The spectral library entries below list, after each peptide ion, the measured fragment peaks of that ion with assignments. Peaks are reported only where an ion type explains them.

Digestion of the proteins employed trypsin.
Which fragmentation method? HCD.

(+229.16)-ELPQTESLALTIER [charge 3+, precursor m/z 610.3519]
102.06 89 imm E
173.13 78 internal SL-CO
175.12 262 y(1)
201.13 61 internal SL
215.14 47 internal LT
226.12 68 internal PQ
230.17 999 tag ion
287.14 51 y(2)-NH3
304.16 70 y(2)
359.22 233 b(1)
417.25 95 y(3)
444.30 96 a(2)
472.30 874 b(2)
507.77 113 y(9)-NH3²⁺
518.30 405 y(4)
631.38 454 y(5)
669.42 68 a(4)
697.41 476 b(4)
702.42 734 y(6)
798.46 97 b(5)
815.51 165 y(7)
902.54 355 y(8)
927.52 54 b(6)
996.52 275 b(7)-H2O
1014.55 98 b(7)
1031.59 90 y(9)
1132.63 115 y(10)
How sure: 0.99

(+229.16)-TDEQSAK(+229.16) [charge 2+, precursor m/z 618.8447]
101.07 66 imm Q
230.17 999 tag ion
376.27 155 y(1)
446.24 237 b(2)
447.31 88 y(2)
534.34 146 y(3)
547.30 58 a(3)
575.29 88 b(3)
609.84 54 precursor-H2O²⁺
703.33 64 b(4)
790.38 68 b(5)
791.45 93 y(5)
843.39 80 b(6)-H2O
906.47 60 y(6)
How sure: 0.90

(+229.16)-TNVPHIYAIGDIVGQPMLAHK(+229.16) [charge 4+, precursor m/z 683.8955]
101.07 53 imm Q
110.07 147 imm H
136.08 39 imm Y
229.10 76 internal PM
230.17 126 tag ion
257.17 135 y(2)²⁺
285.16 37 internal VGQ
286.14 105 internal IGD
292.69 71 y(3)²⁺
342.19 65 internal PML
348.20 42 internal IYA
349.23 78 y(4)²⁺
376.28 275 y(1)
389.73 999 b(5)²⁺
445.27 52 b(2)
446.27 437 b(6)²⁺
463.28 357 y(6)²⁺
513.34 365 y(2)
516.34 52 a(3)
527.80 354 b(7)²⁺
544.33 485 b(3)
555.82 108 y(8)²⁺
563.32 627 b(8)²⁺
584.38 276 y(3)
605.36 117 y(9)²⁺
619.87 197 b(9)²⁺
648.37 82 b(10)²⁺
661.91 72 y(10)²⁺
679.39 43 precursor-H2O⁴⁺
679.64 78 precursor-NH3⁴⁺
697.46 129 y(4)
705.89 604 b(11)²⁺
719.42 69 y(11)²⁺
747.93 327 y(12)²⁺
762.43 233 b(12)²⁺
778.45 198 b(5)
804.47 133 y(13)²⁺
811.97 102 b(13)²⁺
839.99 124 y(14)²⁺
891.53 67 b(6)
904.50 138 b(15)²⁺
921.52 182 y(15)²⁺
925.56 511 y(6)
978.05 38 y(16)²⁺
1110.64 139 y(8)
How sure: 0.99

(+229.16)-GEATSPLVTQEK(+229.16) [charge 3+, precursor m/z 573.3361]
101.07 66 imm Q
173.13 51 internal VT-CO
183.15 129 internal PL-CO
201.12 81 internal VT
211.15 110 internal PL
230.12 143 internal TQ
230.17 581 tag ion
308.19 99 y(3)-H2O²⁺
359.21 101 y(4)-NH3²⁺
367.72 108 y(4)²⁺
376.28 736 y(1)
408.25 63 y(5)-H2O²⁺
416.24 94 b(2)
487.27 113 b(3)
505.32 929 y(2)
522.33 43 y(7)²⁺
567.33 165 precursor-H2O³⁺
570.31 85 b(4)-H2O
588.32 212 b(4)
633.38 484 y(3)
647.36 81 a(5)
657.35 595 b(5)-H2O
675.36 908 b(5)
734.43 827 y(4)
772.41 55 b(6)
833.50 168 y(5)
857.50 167 a(7)
885.50 999 b(7)
984.56 268 b(8)
How sure: 0.99

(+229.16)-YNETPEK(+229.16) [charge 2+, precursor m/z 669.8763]
136.08 32 imm Y
227.10 18 internal PE
230.17 999 tag ion
244.09 33 internal NE
345.14 14 internal NET
365.24 146 a(1)
376.28 300 y(1)
393.24 208 b(1)
479.29 42 a(2)
505.32 46 y(2)
507.28 153 b(2)
602.38 470 y(3)
608.33 158 a(3)
636.32 288 b(3)
660.87 45 precursor-H2O²⁺
661.36 97 precursor-NH3²⁺
703.43 143 y(4)
709.38 94 a(4)
719.36 17 b(4)-H2O
737.37 229 b(4)
814.46 22 y(5)-H2O
832.47 46 y(5)
929.49 15 y(6)-NH3
935.48 16 a(6)
946.52 104 y(6)
963.47 48 b(6)
How sure: 0.99

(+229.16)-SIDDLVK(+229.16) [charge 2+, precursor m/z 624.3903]
230.17 999 tag ion
289.21 113 a(1)
317.20 251 b(1)
344.15 42 internal IDD
376.28 423 y(1)
402.30 65 a(2)
430.29 110 b(2)
475.35 115 y(2)
545.32 287 b(3)
588.43 222 y(3)
615.38 48 precursor-H2O²⁺
660.35 562 b(4)
703.46 129 y(4)
745.43 28 a(5)
773.43 156 b(5)
818.49 84 y(5)
872.50 158 b(6)
931.57 45 y(6)
How sure: 0.99